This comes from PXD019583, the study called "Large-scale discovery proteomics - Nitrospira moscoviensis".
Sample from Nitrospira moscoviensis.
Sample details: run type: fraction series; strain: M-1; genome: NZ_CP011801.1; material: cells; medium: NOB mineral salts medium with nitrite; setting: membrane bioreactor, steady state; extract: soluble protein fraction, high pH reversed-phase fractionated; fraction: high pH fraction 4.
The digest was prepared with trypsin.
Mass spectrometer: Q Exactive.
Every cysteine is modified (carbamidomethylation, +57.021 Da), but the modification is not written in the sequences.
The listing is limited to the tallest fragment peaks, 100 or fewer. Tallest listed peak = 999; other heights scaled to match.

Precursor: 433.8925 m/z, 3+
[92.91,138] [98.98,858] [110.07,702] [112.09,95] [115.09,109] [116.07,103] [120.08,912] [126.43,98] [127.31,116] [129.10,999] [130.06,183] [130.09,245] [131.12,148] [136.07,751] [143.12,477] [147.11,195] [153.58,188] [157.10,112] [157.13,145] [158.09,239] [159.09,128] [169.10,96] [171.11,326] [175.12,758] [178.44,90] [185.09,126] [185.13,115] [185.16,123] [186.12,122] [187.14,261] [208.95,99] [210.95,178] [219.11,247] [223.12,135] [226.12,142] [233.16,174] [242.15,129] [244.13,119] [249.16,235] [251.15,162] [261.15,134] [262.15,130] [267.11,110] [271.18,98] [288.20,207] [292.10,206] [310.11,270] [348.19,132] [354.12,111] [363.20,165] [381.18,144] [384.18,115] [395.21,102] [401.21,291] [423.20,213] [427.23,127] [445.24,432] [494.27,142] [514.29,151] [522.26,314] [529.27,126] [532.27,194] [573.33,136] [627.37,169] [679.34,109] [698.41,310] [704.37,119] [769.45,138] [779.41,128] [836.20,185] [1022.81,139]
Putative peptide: VGDHLVFSPSNK (confidence 0.99)
Modified residues: none
Chemical formula: C58H90N16O18
Calculated mass: 1298.6619 Da
Precursor mass error: -4.8 ppm
Matched intensity: 34%
From protein: sulfate adenylyltransferase (cysNC, A0A0K2G723)
Residues: 255-266
Species: Nitrospira moscoviensis
Order not fixed by the main ion series: V1-G2, D3-L5
Explained peaks: imm. H at 110.07, imm. F at 120.08, a2 at 129.10, y1-NH3 at 130.09, y1 at 147.11, b2 at 157.10, y4++ at 223.12, a3 at 244.13, y2 at 261.15, internal GDH at 310.11, y3 at 348.19, internal GDHL at 423.20, y4-H2O at 427.23, y4 at 445.24, a5 at 494.27, b5 at 522.26, y5 at 532.27, y6 at 679.34